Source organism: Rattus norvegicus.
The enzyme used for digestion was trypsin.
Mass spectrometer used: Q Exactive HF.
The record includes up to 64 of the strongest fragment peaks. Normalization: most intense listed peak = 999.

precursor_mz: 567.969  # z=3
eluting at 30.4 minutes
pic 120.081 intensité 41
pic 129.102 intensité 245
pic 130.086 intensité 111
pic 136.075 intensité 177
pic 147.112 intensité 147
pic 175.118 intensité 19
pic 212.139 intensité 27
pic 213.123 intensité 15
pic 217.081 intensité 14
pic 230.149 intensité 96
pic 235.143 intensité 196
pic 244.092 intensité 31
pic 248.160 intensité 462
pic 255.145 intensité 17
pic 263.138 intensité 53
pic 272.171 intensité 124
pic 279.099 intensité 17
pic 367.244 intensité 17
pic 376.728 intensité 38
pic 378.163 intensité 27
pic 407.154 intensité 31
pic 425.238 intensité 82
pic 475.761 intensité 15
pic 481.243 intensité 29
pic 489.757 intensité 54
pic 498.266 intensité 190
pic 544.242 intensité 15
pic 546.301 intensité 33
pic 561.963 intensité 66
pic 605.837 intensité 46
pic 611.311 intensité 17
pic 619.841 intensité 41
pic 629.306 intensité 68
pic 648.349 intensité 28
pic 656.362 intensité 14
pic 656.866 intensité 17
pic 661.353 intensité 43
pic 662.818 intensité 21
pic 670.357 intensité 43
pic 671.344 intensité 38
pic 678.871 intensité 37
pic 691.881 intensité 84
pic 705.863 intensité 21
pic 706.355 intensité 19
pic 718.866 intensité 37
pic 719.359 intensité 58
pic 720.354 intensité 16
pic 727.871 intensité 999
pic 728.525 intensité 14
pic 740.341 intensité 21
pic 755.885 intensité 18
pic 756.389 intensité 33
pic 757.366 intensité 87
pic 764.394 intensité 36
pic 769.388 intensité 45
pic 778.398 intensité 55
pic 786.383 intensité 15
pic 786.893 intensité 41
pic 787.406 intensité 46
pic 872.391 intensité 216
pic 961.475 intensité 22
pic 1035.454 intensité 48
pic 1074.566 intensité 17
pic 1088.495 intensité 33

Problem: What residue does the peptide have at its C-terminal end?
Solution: K, that is, lysine.

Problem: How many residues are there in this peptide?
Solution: It contains 14 residues.

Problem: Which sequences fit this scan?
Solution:
* IPRPNRDELFTDTK [0.99]

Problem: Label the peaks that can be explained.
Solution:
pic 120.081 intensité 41 F immonium
pic 129.102 intensité 245 y1-H2O
pic 130.086 intensité 111 y1-NH3
pic 136.075 intensité 177 ?
pic 147.112 intensité 147 y1
pic 175.118 intensité 19 b3-H2O 2+
pic 212.139 intensité 27 ?
pic 213.123 intensité 15 ?
pic 217.081 intensité 14 int(TD)
pic 230.149 intensité 96 y2-H2O
pic 235.143 intensité 196 ?
pic 244.092 intensité 31 ?
pic 248.160 intensité 462 y2
pic 255.145 intensité 17 ?
pic 263.138 intensité 53 ?
pic 272.171 intensité 124 ?
pic 279.099 intensité 17 ?
pic 367.244 intensité 17 b3
pic 376.728 intensité 38 ?
pic 378.163 intensité 27 ?
pic 407.154 intensité 31 ?
pic 425.238 intensité 82 b7 2+
pic 475.761 intensité 15 ?
pic 481.243 intensité 29 b8-NH3 2+
pic 489.757 intensité 54 b8 2+
pic 498.266 intensité 190 ?
pic 544.242 intensité 15 ?
pic 546.301 intensité 33 b9 2+
pic 561.963 intensité 66 p-H2O 3+
pic 605.837 intensité 46 ?
pic 611.311 intensité 17 ?
pic 619.841 intensité 41 b10 2+
pic 629.306 intensité 68 ?
pic 648.349 intensité 28 ?
pic 656.362 intensité 14 ?
pic 656.866 intensité 17 ?
pic 661.353 intensité 43 b11-H2O 2+
pic 662.818 intensité 21 ?
pic 670.357 intensité 43 b11 2+
pic 671.344 intensité 38 ?
pic 678.871 intensité 37 ?
pic 691.881 intensité 84 ?
pic 705.863 intensité 21 ?
pic 706.355 intensité 19 ?
pic 718.866 intensité 37 b12-H2O 2+
pic 719.359 intensité 58 b12-NH3 2+
pic 720.354 intensité 16 ?
pic 727.871 intensité 999 b12 2+
pic 728.525 intensité 14 ?
pic 740.341 intensité 21 ?
pic 755.885 intensité 18 ?
pic 756.389 intensité 33 ?
pic 757.366 intensité 87 ?
pic 764.394 intensité 36 ?
pic 769.388 intensité 45 b13-H2O 2+
pic 778.398 intensité 55 b13 2+
pic 786.383 intensité 15 ?
pic 786.893 intensité 41 ?
pic 787.406 intensité 46 ?
pic 872.391 intensité 216 ?
pic 961.475 intensité 22 b8-NH3
pic 1035.454 intensité 48 ?
pic 1074.566 intensité 17 b9-NH3
pic 1088.495 intensité 33 ?

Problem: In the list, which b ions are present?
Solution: b3, b7, b8, b9, b10, b11, b12 and b13.